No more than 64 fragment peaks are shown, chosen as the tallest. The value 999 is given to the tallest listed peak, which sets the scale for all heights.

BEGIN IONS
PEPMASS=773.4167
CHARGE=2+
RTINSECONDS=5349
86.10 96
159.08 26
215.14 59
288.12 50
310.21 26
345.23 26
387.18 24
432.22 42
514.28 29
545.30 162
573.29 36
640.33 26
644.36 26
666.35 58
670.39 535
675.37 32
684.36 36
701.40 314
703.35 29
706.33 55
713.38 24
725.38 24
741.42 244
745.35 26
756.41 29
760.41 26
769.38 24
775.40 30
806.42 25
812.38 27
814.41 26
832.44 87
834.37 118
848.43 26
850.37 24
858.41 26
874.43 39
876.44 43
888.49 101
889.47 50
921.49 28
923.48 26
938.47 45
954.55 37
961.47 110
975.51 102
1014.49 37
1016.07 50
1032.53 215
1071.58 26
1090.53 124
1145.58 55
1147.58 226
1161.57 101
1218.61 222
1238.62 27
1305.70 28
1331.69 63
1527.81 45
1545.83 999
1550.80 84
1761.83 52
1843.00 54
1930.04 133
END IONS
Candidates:
* ITLADGSFAPLDLGR	0.99
Theoretical neutral mass: 1544.8199 Da
Precursor error: -0.7 ppm
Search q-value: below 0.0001
Assigned peaks: y3 (345.23) | y6 (670.39) | y7 (741.42) | y8 (888.49) | y10 (1032.53) | y11 (1147.58) | y12 (1218.61) | y13 (1331.69) | y13²⁺ (666.35) | b2 (215.14) | b5 (514.28) | b9 (876.44) | b3-H2O (310.21) | b7-H2O (640.33) | Imm-L/I (86.10)

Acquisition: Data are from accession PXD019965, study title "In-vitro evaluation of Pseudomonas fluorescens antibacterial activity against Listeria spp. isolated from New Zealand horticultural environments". Taxon: Pseudomonas fluorescens. The sample: material: cells; medium: BHI broth; time: 24 h growth; extract: whole-cell lysate, tryptic digest. Peptides were produced with trypsin as the protease. Instrument for these spectra: TripleTOF 6600.